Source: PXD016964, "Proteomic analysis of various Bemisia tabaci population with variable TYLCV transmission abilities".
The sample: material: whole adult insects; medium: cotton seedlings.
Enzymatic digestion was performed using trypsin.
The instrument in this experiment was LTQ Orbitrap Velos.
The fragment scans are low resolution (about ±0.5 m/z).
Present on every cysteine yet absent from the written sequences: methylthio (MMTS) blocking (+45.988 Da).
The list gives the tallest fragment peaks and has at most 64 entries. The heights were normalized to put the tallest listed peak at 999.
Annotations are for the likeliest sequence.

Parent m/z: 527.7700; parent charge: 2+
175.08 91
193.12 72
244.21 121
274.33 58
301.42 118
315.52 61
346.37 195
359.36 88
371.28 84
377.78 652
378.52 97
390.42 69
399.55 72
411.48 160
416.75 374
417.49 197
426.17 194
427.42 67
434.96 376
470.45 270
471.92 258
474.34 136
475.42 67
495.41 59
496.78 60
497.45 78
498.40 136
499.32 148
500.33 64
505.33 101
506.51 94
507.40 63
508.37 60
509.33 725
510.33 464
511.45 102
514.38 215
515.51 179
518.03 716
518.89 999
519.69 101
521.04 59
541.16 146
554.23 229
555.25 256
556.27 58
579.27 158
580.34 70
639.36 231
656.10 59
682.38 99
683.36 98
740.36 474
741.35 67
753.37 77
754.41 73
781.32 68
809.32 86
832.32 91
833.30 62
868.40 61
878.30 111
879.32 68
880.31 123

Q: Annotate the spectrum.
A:
- 175.08: y1 +R
- 274.33: y2 +V
- 510.33: y4 +VH
- 639.36: y5 +E
- 740.36: y6 +T
- 868.40: y8 +GA
- 434.96: y8++
- 470.45: y9++ +A
- 244.21: b3 +DAG
- 781.32: b8
- 880.31: b9 +V
- 753.37: a8
- 518.89: prec-H2O++
- 511.45: y4 isotope
- 741.35: y6 isotope

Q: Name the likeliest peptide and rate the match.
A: DAGATEVHVR (0.99)

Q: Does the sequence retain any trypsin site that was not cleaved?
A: It has none.